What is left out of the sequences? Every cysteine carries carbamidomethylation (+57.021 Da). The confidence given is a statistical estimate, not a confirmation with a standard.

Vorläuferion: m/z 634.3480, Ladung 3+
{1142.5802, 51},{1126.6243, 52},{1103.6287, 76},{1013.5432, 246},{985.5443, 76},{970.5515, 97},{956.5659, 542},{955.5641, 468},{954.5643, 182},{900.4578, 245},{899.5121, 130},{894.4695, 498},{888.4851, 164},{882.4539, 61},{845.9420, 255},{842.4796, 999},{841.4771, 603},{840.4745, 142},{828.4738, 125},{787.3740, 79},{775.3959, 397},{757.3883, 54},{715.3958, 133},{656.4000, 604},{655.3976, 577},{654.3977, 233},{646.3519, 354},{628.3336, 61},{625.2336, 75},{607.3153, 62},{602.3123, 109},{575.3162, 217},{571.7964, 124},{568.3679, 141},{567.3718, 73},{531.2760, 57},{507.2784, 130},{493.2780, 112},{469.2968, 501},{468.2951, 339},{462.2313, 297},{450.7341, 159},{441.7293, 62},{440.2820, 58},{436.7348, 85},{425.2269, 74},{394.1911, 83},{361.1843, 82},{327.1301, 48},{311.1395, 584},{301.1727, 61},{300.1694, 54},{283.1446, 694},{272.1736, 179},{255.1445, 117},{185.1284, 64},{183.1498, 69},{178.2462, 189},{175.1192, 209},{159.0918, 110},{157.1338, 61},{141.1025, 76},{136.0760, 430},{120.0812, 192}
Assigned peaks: 175.1192 is y1 +R, 361.1843 is y3 +AD, 462.2313 is y4 +T, 575.3162 is y5 +L, 646.3519 is y6 +A, 775.3959 is y7 +E, 888.4851 is y8 +L, 845.9420 is y15(2+), 894.4695 is y16(2+) +P, 900.4578 is b8, 450.7341 is b8(2+), 1013.5432 is b9 +L, 507.2784 is b9(2+), 1126.6243 is b10 +L, 628.3336 is b11(2+) +E, 757.3883 is y7-H2O, 882.4539 is b8-H2O, 441.7293 is b8-H2O(2+), 183.1498 is a2, 985.5443 is a9, 136.0760 is Imm-Y
Rank 1: LPGDRPYTLLEALTADR (90%)
Modifications: none; Elemental formula: C84H137N23O27; Mass error: +8.8 ppm; Explained intensity: 31%; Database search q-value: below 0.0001; Precursor neutral mass: 1900.022 Da; Order not shown by the fragments: G3-T8, A15-D16
Probable co-eluting peptide: LALAAILAMQPR [z=2] - 185.1284 is b2, 272.1736 is y2, 602.3123 is y5, 715.3958 is y6, 828.4738 is y7, 899.5121 is y8, 970.5515 is y9

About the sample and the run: Sample from Moorella thermoacetica ATCC 39073. Conditions of this sample: strain: ATCC 39073. The proteins underwent trypsin digestion. Instrument = Orbitrap Fusion Lumos; fragmentation = HCD.